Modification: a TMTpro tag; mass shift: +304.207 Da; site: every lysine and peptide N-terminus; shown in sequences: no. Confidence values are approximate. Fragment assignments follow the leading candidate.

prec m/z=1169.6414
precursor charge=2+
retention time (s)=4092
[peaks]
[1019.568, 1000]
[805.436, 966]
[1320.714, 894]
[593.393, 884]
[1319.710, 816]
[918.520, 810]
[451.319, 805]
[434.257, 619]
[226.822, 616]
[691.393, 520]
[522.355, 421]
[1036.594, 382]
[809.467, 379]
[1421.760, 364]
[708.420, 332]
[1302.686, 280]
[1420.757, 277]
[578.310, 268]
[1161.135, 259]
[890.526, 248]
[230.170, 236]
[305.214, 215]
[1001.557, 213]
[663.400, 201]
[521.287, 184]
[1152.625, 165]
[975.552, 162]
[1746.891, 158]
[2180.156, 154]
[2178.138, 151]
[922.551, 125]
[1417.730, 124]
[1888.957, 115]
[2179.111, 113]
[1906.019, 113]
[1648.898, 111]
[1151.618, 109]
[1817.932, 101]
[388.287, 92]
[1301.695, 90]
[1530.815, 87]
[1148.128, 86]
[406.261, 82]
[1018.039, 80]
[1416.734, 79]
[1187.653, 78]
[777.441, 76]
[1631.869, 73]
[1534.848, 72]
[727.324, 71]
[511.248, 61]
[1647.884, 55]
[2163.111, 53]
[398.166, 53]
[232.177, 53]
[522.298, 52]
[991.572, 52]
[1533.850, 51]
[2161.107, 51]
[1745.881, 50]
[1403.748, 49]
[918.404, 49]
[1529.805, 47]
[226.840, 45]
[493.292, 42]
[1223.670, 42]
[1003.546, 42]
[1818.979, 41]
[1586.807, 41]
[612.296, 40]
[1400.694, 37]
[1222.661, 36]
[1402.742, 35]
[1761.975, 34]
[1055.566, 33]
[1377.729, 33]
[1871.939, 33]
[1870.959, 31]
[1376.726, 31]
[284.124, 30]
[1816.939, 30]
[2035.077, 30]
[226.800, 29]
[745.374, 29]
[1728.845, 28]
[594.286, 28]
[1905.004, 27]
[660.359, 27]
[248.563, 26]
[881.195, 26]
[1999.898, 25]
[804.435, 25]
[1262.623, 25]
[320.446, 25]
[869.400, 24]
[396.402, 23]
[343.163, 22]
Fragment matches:
mz,ion
284.124,int(PAD)
305.214,tag ion
343.163,int(DNL)
398.166,int(PADN)
406.261,a1
434.257,b1
451.319,y1
493.292,a2
511.248,int(PADNL)
521.287,b2
522.355,y2
578.310,b3
593.393,y3
612.296,int(PADNLT)
660.359,y10(2+)
663.400,a4
691.393,b4
708.420,y4
777.441,a5
805.436,b5
809.467,y5
890.526,a6
918.520,b6
922.551,y6
991.572,a7
1001.557,b7-18
1019.568,b7
1036.594,y7
1151.618,y8
1161.135,parent-17(2+)
1187.653,b9
1222.661,y9
1223.670,y9 M+1
1301.695,y10-18
1302.686,b10
1319.710,y10
1320.714,y10 M+1
1402.742,y11-18
1403.748,y11-18 M+1
1416.734,b11
1417.730,b11 M+1
1420.757,y11
1421.760,y11 M+1
1529.805,b12
1533.850,y12
1534.848,y12 M+1
1647.884,y13
1728.845,b14-17
1745.881,b14
Interpretation: ESGLNITPADNLTDAAK (99%)
Formula: C88[13C]14H170N22[15N]4O35; Precursor mass error: +0.4 ppm; Share of listed intensity explained: 78%; Bond coverage: 16 of 16; Source protein: Succinate--CoA ligase [ADP-forming] subunit beta (sucC, Q6MGW1); Measured neutral mass: 2337.268 Da; Stretches of unproven order: none

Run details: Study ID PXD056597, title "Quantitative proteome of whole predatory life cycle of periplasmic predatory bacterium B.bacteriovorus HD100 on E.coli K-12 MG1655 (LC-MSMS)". The sample analysed here came from Bdellovibrio bacteriovorus HD100. The sample: strain: HD100 and K-12 MG1655; material: cell pellet; genotype: wild type; medium: Ca/HEPES buffer. The protein sample was treated with trypsin for digestion. Measured on Orbitrap Fusion Lumos.